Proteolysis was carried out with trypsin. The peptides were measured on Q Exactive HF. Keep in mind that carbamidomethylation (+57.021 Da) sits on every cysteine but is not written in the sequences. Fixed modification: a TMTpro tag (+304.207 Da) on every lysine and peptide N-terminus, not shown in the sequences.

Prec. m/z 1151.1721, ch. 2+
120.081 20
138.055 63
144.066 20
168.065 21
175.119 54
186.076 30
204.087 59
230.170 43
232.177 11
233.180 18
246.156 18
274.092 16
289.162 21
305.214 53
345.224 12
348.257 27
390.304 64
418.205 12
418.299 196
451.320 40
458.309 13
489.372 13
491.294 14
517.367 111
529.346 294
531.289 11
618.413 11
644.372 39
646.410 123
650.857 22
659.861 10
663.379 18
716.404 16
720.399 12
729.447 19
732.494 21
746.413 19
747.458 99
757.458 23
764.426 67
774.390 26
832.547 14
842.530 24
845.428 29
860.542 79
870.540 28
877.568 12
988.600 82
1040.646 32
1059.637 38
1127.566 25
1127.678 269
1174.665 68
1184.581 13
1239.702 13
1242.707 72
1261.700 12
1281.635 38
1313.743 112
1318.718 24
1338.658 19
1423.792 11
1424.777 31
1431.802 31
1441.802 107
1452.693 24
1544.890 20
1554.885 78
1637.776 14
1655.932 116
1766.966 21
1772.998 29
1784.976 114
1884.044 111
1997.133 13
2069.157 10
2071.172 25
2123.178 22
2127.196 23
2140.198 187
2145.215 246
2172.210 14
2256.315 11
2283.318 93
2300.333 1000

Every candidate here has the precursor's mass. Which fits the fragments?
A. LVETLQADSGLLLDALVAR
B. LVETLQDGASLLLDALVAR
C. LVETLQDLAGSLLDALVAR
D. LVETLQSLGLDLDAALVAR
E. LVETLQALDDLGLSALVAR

Candidate A, LVETLQADSGLLLDALVAR.

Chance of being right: 99%
What each peak is:
y1+ 175.119
y2+ 246.156
y3+ 345.224
y4+ 458.309
y5+ 529.346
y6+ 644.372
y7+ 757.458
y8+ 870.540
y10+ 1040.646
y11+ 1127.678
y12+ 1242.707
y13+ 1313.743
y14+ 1441.802
y15+ 1554.885
y16+ 1655.932
y17+ 1784.976
y18+ 1884.044
b1+ 418.299
b2+ 517.367
b3+ 646.410
b4+ 747.458
b5+ 860.542
b6+ 988.600
b7+ 1059.637
b8+ 1174.665
b9+ 1261.700
b10+ 1318.718
b11+ 1431.802
b12+ 1544.890
b14+ 1772.998
y14-H2O+ 1423.792
y14-NH3+ 1424.777
y17-H2O+ 1766.966
b4-H2O+ 729.447
b5-H2O+ 842.530
a1+ 390.304
a2+ 489.372
a3+ 618.413
a5+ 832.547
cleaved tag 305.214